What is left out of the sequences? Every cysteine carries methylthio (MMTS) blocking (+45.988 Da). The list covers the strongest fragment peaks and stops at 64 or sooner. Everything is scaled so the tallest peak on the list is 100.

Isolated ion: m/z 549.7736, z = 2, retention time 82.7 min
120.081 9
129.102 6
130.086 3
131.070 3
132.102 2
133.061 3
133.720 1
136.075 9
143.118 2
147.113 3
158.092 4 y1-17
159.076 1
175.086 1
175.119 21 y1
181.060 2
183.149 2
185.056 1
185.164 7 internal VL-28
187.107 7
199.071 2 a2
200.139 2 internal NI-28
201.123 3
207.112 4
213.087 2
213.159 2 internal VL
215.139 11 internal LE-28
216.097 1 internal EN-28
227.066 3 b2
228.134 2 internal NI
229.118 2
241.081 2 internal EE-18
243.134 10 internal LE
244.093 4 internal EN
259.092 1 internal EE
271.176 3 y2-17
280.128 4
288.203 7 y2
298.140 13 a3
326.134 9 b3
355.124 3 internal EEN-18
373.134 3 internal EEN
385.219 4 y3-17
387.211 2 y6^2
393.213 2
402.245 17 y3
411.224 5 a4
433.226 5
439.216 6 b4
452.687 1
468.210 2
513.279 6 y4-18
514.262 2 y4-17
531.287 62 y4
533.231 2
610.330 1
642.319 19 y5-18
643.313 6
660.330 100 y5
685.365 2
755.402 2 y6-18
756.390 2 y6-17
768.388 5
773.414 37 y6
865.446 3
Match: [-17.0265]-QDVLEENIR (99%)
Molecular formula: C46H75N13O18; Monoisotopic mass: 1097.5353 Da; Precursor mass error: -2.4 ppm; Backbone bonds with an ion: 7 of 8; Precursor neutral mass: 1097.533 Da

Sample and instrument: The sample analysed here came from Marchantia polymorpha. The enzyme used for digestion was trypsin. Mass spectrometer Orbitrap Exploris 480, fragmentation HCD.